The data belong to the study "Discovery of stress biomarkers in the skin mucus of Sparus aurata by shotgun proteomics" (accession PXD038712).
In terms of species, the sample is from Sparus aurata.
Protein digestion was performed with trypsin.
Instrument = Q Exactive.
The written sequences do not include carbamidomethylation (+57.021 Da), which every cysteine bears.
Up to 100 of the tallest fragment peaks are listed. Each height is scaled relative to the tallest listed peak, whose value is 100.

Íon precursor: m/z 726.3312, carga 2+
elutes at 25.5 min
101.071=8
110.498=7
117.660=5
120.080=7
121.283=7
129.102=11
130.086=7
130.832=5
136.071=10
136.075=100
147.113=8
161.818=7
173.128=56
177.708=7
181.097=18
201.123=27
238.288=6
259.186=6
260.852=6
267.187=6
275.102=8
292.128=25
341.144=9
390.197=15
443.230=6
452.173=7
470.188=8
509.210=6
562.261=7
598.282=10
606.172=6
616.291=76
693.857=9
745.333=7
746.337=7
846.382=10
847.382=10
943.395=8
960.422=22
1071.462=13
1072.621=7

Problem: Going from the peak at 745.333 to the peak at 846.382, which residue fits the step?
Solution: It works out to 101.049, which fits threonine (T) (residue mass 101.048).

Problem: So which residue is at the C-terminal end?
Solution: Lysine, i.e. K.

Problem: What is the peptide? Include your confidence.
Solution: SLYQNTEPENEK
Confidence: highly likely, 90%

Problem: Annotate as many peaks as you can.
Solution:
101.071 imm Q
129.102 y1-18
130.086 y1-17
136.075 imm Y
147.113 y1
173.128 a2
201.123 b2
292.128 int. YQ
341.144 int. PEN
390.197 y3
470.188 int. EPEN
598.282 y5-18
616.291 y5
745.333 y6
846.382 y7
847.382 y7 M+1
943.395 y8-17
960.422 y8
1071.462 y9-17

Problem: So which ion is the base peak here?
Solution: m/z 136.075 = imm Y; the immonium ion of tyrosine.

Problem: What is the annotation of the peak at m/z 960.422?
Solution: The annotation at m/z 960.422 is y8, which stands for the last 8 residues (NTEPENEK), charge 1+.

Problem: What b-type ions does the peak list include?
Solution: b2.